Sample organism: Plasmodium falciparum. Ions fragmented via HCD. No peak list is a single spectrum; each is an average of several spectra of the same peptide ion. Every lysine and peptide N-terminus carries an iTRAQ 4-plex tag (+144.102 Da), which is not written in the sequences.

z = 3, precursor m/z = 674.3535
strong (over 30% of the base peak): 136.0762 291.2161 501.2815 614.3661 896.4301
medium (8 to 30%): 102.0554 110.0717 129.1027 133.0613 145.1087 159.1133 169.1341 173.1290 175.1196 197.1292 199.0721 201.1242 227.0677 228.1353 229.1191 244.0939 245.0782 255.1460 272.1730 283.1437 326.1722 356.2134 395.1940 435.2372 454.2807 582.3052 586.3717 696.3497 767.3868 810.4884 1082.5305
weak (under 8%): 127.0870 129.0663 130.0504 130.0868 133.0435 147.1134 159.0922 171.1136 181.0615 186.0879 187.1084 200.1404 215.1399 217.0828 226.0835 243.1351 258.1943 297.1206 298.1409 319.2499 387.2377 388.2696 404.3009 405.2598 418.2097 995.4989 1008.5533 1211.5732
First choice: LENIPVESVEANFYPR (prob. 0.99)
Mods: only the fixed ones | Chemical formula: C89[13C]3H141N22[15N]O28
Fragment annotation: 102.06 (immonium E) | 136.08 (immonium Y) | 145.11 (whole tag) | 159.11 (internal-SV-CO) | 169.13 (internal-PV-CO) | 175.12 (y1) | 186.09 (internal-AN) | 187.11 (internal-SV) | 197.13 (internal-PV) | 199.07 (internal-ES-H2O) | 200.14 (internal-NI-CO) | 201.12 (internal-VE-CO) | 217.08 (internal-ES) | 226.08 (internal-EN-H2O) | 228.14 (internal-NI) | 229.12 (internal-VE) | 244.09 (internal-EN) | 255.15 (y2-NH3) | 258.19 (b1) | 272.17 (y2) | 283.14 (y4-NH3^2) | 326.17 (internal-PVE) | 387.24 (b2) | 418.21 (y3-NH3) | 435.24 (y3) | 501.28 (b3) | 582.31 (y4) | 586.37 (a4) | 614.37 (b4) | 696.35 (y5) | 767.39 (y6) | 810.49 (b6) | 896.43 (y7) | 995.50 (y8) | 1008.55 (b8-H2O) | 1082.53 (y9) | 1211.57 (y10)